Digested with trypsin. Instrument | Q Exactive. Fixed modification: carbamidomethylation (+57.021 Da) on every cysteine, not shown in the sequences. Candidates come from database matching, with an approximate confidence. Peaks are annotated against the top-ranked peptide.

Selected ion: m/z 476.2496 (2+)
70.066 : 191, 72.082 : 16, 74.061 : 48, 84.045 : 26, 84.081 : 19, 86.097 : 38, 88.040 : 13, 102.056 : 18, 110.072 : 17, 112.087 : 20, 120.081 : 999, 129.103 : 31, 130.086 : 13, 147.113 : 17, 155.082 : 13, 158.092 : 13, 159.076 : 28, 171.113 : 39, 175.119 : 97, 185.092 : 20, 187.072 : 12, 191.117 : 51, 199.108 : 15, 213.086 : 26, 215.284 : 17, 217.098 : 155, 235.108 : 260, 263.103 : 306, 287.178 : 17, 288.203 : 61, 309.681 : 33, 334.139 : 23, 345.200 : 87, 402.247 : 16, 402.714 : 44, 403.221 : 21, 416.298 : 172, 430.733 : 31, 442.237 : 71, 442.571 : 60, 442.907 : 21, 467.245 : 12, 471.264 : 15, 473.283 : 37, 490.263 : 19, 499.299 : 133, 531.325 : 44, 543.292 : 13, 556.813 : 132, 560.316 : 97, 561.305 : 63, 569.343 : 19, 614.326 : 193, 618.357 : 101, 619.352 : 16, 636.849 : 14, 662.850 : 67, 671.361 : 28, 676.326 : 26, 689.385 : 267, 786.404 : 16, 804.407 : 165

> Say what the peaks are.
y1: 147.113
y3: 416.298
y4: 531.325
y5: 618.357
y5^2: 309.681
y6: 689.385
y6^2: 345.200
y7^2: 402.714
b2: 263.103
b3: 334.139
y1-H2O: 129.103
y1-NH3: 130.086
y7-H2O: 786.404
a2: 235.108
p-H2O^2: 467.245
int. AS: 159.076
int. DA: 187.072
Imm-K-NH3: 84.081
Imm-L/I: 86.097
Imm-D: 88.040
Imm-R-NH3: 112.087
Imm-F: 120.081

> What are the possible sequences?
FDASDLRK (near certain, 99%)

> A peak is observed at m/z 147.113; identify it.
The m/z 147.113 peak is y1, meaning the last residue (K), charge 1+.